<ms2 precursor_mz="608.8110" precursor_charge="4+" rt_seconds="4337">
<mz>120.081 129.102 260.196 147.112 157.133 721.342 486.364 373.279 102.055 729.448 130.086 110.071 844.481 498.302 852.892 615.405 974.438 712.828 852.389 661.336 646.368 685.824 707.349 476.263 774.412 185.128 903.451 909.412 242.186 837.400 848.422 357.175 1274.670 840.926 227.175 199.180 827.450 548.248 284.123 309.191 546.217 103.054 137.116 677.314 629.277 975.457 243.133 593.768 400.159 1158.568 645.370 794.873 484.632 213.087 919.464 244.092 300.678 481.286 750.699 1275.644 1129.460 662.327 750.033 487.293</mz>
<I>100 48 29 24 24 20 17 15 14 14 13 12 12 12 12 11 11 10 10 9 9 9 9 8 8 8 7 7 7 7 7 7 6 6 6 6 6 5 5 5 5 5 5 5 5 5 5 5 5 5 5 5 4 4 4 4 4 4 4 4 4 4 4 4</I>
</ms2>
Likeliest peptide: ALKGQFNFDHPDAFDNELILK - 0.99
Molecular formula: C112H166N28O33
Monoisotopic mass: 2431.2172 Da
Explained intensity: 76%
Bonds covered: 13 of 20
Protein: Uridine-cytidine kinase 2 (UCK2, Q9BZX2)
Protein positions: 76-96
Taxon: Homo sapiens
Order not fixed by the main ion series: A1-L2, K3-Q5, N7-H10, P11-D12
Labelled peaks:
147.112 → y1
260.196 → y2
373.279 → y3
486.364 → y4
615.405 → y5
729.448 → y6
844.481 → y7
750.033 → y19³⁺
185.128 → b2
498.302 → b5
645.370 → b6
1158.568 → b10
685.824 → b12²⁺
721.342 → b13²⁺
794.873 → b14²⁺
852.389 → b15²⁺
909.412 → b16²⁺
129.102 → y1-H2O
130.086 → y1-NH3
242.186 → y2-H2O
827.450 → y7-NH3
677.314 → b12-NH3²⁺
712.828 → b13-NH3²⁺
157.133 → a2
199.180 → internal-LI-CO
213.087 → internal-PD
227.175 → internal-LI
243.133 → internal-EL
244.092 → internal-NE
284.123 → internal-PDA
357.175 → internal-NEL
400.159 → internal-FDH
546.217 → internal-PDAFD
102.055 → imm E
110.071 → imm H
120.081 → imm F
852.892 → b15²⁺ isotope

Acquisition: Taxon: Homo sapiens. Sample details: extract: whole proteome; method: triplex SILAC (light/medium/heavy), basic reversed-phase fractionation, Q Exactive; silac mix: light lenalidomide 1 uM, medium lenalidomide 10 uM, heavy DMSO; fraction: 11. Digest: trypsin. Ions fragmented via HCD.